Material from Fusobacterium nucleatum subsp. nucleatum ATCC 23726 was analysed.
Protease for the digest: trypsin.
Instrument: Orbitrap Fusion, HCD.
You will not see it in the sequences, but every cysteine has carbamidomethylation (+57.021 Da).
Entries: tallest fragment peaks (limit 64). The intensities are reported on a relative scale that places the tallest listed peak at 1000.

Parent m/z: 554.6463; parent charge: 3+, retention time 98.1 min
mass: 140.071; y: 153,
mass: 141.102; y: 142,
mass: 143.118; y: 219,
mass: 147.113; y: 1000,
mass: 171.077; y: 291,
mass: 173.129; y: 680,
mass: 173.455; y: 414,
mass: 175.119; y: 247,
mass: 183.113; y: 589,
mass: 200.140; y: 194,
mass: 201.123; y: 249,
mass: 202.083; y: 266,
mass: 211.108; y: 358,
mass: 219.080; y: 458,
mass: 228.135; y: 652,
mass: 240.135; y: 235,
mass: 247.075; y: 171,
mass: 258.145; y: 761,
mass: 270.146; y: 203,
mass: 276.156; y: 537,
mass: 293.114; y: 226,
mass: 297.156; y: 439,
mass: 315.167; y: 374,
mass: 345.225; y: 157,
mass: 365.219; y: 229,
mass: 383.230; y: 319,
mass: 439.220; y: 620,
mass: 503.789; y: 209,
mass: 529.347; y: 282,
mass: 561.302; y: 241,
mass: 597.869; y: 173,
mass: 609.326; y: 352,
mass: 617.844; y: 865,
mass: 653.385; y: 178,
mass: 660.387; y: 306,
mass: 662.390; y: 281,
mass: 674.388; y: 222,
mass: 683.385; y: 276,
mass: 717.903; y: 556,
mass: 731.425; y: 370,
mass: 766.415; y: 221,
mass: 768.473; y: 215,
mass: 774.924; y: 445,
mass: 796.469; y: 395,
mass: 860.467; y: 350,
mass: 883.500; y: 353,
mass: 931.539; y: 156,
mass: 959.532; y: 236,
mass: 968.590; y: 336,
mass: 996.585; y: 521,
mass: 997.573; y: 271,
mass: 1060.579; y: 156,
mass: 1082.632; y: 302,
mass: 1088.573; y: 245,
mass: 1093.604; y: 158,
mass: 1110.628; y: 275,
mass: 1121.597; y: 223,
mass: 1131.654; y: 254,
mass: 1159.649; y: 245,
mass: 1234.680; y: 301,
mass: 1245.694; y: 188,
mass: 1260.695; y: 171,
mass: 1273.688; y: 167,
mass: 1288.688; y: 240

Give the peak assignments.
147.113: y1, 173.129: int SI-CO, 183.113: int SI-H2O, 200.140: a2, 201.123: int SI, 202.083: int NS, 211.108: b2-NH3, 228.135: b2, 258.145: y2-H2O, 276.156: y2, 293.114: int YE, 297.156: b3-H2O, 315.167: b3, 439.220: y3, 503.789: y8^2, 561.302: y9^2, 609.326: y5, 617.844: y10^2, 674.388: y11^2, 717.903: y12^2, 766.415: y13-NH3^2, 774.924: y13^2, 1082.632: a10, 1093.604: b10-NH3, 1110.628: b10, 1121.597: y9, 1234.680: y10

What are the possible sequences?
1) INSIIDRIQGLYEK, almost certain, 99%

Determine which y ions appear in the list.
y1, y2, y3, y5, y8, y9, y10, y11, y12 and y13.

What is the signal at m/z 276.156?
The annotation at m/z 276.156 is y2, which stands for the last 2 residues (EK), charge 1+.

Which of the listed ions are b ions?
b2, b3 and b10.